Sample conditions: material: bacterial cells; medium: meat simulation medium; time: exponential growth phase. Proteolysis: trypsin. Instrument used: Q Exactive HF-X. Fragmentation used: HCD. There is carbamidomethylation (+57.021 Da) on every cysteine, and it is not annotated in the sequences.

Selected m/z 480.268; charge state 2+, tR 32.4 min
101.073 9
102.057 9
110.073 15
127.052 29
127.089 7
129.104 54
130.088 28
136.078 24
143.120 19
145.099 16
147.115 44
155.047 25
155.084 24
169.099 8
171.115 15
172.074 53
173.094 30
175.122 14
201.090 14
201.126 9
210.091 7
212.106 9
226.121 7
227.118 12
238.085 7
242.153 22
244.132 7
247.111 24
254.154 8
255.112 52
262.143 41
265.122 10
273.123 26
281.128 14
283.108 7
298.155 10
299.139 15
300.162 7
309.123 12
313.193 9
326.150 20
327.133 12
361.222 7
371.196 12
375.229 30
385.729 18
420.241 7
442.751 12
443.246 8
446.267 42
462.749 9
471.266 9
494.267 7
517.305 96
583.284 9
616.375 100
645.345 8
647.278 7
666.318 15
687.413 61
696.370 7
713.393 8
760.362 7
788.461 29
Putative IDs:
1) GNTAVAAIDK - almost certain, 99%
Modified residues: none
Calculated monoisotopic mass: 958.5084 Da
Intensity explained: 71%
Backbone bonds with an ion: 8 of 9
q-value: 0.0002
Order not shown by the fragments: G1-N2
Annotated peaks: [(616.375, "y6"), (517.305, "y5"), (687.413, "y7"), (129.104, "y1-H2O"), (172.074, "b2"), (255.112, "b3-H2O"), (147.115, "y1"), (446.267, "y4"), (262.143, "y2"), (375.229, "y3"), (173.094, "int(TA)"), (788.461, "y8"), (130.088, "y1-NH3"), (273.123, "b3"), (155.047, "b2-NH3"), (155.084, "int(TA-H2O)"), (242.153, "int(AVA)"), (326.150, "b4-H2O"), (143.120, "int(AV-CO)"), (385.729, "y8-H2O 2+"), (145.099, "int(TA-CO)"), (171.115, "int(AV)"), (327.133, "b4-NH3"), (442.751, "y9-H2O 2+"), (371.196, "int(AAID)"), (313.193, "int(AVAA)"), (471.266, "p-H2O 2+"), (443.246, "y9-NH3 2+"), (300.162, "int(AID)"), (244.132, "y2-H2O")]